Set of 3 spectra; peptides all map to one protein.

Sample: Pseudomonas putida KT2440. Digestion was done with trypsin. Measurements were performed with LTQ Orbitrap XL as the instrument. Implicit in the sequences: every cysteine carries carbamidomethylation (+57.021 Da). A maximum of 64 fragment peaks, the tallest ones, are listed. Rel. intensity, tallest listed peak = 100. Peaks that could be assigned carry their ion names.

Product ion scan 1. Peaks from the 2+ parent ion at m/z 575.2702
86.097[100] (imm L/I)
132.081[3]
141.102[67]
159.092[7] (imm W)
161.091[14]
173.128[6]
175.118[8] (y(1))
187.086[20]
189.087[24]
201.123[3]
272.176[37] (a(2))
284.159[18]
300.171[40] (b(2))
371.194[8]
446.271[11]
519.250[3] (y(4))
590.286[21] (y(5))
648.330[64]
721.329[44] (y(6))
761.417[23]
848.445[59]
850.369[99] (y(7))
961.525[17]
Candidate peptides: {"LWEMAENTR": 0.99}

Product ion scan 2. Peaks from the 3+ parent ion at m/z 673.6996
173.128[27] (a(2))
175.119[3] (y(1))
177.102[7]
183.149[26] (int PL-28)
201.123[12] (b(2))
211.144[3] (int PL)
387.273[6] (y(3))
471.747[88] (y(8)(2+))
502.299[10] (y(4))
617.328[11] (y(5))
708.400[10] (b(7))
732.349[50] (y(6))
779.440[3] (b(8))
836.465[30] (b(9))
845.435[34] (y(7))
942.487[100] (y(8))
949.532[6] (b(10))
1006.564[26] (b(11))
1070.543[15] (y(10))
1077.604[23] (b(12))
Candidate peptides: {"SLVLSHAAGIGAPLDDDLVR": 0.99}

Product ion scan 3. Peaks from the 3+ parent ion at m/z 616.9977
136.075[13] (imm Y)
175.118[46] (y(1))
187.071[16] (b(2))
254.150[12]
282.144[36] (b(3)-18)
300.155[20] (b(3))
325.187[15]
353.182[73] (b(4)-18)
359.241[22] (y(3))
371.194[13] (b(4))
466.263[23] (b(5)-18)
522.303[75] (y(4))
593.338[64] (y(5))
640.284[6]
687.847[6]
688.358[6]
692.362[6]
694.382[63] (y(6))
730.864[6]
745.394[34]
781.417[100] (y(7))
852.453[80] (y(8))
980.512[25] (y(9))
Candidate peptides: {"EGLALLNGTQASTAYALR": 0.99}

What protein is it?
Histidine ammonia-lyase (hutH, Q88CZ7).

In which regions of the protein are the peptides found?
SLVLSHAAGIGAPLDDDLVR (79-98), EGLALLNGTQASTAYALR (190-207), LWEMAENTR (428-436).

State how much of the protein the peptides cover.
47 of its 510 residues (9%).